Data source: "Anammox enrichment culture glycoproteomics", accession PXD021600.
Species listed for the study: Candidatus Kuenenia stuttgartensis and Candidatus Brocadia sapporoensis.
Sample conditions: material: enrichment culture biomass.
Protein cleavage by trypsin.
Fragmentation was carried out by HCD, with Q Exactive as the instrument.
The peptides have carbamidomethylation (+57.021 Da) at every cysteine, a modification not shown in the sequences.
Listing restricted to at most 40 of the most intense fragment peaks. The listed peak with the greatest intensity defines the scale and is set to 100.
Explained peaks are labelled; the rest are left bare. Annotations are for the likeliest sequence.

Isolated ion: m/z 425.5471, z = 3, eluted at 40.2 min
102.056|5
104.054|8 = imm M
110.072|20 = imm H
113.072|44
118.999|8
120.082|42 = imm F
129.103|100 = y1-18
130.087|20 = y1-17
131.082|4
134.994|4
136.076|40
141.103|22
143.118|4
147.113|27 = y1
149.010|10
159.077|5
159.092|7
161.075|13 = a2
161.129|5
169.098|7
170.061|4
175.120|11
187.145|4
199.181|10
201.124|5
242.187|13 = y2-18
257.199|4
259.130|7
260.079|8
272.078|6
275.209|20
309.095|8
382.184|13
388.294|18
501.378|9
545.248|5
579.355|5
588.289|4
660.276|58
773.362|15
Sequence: GMPASFDHATLK - 0.60